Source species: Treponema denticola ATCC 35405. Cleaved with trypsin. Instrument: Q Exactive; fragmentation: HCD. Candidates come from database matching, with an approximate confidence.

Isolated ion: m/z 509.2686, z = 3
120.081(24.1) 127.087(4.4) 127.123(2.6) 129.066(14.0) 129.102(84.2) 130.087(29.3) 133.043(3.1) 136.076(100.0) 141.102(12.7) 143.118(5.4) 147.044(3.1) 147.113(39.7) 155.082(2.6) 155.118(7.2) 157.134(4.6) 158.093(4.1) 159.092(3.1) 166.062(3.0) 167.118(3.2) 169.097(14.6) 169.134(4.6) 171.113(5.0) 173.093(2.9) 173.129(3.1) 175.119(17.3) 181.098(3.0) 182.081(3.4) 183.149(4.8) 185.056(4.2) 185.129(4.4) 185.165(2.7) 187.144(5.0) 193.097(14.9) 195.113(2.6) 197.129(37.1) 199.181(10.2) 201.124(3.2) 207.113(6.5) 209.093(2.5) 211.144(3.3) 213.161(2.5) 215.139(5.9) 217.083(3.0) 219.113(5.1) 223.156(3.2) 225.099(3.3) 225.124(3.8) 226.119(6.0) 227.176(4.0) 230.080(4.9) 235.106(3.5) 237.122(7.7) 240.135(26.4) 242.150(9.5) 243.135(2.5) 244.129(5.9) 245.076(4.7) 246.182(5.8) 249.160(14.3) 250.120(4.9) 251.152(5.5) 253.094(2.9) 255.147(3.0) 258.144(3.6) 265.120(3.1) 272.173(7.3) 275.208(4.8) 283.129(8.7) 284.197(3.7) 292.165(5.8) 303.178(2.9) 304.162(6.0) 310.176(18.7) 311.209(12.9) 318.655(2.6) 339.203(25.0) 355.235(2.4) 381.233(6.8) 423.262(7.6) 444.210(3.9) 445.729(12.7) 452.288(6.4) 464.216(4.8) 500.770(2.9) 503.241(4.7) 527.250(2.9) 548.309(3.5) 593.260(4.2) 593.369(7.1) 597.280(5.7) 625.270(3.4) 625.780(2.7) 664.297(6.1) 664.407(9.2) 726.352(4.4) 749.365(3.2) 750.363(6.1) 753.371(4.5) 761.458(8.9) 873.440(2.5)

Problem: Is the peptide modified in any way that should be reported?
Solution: None.

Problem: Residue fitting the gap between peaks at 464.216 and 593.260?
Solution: A residue mass of 129.043, that of glutamate (E), matches the observed gap of 129.044.

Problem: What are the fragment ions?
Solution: {"y1": 147.11, "y2": 310.18, "y3": 423.26, "y5": 593.37, "y6": 664.41, "y7": 761.46, "y7++": 381.23, "b4": 464.22, "b5": 593.26, "b6": 664.30, "y1-H2O": 129.10, "y1-NH3": 130.09, "y2-H2O": 292.17, "a2": 193.10, "internal PAA": 240.14, "internal AAV": 242.15, "internal AVI": 284.20, "internal PAAV": 339.20, "internal AAVI": 355.24, "internal KDEA": 444.21, "internal PAAVI": 452.29, "immonium Y": 136.08}

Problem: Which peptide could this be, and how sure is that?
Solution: GYKDEATPAAVIYK
Confidence: 0.99